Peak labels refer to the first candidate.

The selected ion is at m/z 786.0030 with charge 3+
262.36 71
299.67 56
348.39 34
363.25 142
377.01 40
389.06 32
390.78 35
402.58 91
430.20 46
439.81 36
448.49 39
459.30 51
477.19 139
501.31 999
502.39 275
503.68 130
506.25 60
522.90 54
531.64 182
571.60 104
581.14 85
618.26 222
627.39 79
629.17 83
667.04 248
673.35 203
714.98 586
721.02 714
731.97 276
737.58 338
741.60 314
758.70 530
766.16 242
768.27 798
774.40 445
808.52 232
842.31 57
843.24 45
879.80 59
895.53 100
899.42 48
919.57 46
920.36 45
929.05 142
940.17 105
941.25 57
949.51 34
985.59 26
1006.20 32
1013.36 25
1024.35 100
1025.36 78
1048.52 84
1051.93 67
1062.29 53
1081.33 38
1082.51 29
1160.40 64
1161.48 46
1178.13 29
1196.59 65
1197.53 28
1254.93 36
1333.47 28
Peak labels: 363.25 [y3], 477.19 [y4], 940.17 [y7], 1160.40 [y9], 581.14 [y9++], 667.04 [y11++], 774.40 [y13++], 1013.36 [y18++], 501.31 [b3], 808.52 [b6], 895.53 [b7], 1024.35 [b8], 1196.59 [b10], 627.39 [b11++], 459.30 [y4-H2O], 842.31 [y7-H3PO4], 1062.29 [y9-H3PO4], 531.64 [y9-H3PO4++], 571.60 [y9-H2O++], 629.17 [y10-H2O++], 766.16 [y13-H2O++ or y13-NH3++], 502.39 [b3 M+1], 941.25 [y7 M+1], 1025.36 [b8 M+1], 1161.48 [y9 M+1], 1197.53 [b10 M+1]
Sequence: [+229.1629]-TAVPPLSEGDGYS[+79.9663]S[+79.9663]ENTSR
Match confidence: uncertain, 45%
Next best: [+229.1629]-TAVPPLSEGDGY[+79.9663]SS[+79.9663]ENTSR (outside chance, 20%); [+229.1629]-TAVPPLSEGDGY[+79.9663]S[+79.9663]SENTSR (outside chance, 15%); [+229.1629]-TAVPPLSEGDGYS[+79.9663]SENTS[+79.9663]R (outside chance, 5%); none of these (outside chance, 15%)
Too few site-determining ions to place the modification firmly.
Organism: Homo sapiens | Observed mass: 2354.987 Da

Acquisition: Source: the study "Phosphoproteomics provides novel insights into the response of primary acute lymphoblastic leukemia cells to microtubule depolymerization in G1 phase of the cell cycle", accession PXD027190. In terms of species, the sample is from Homo sapiens. The proteins were cleaved with trypsin. Tandem mass spectra were obtained on Orbitrap Fusion Lumos. Fragments were measured at unit resolution, so match them within 0.5 m/z.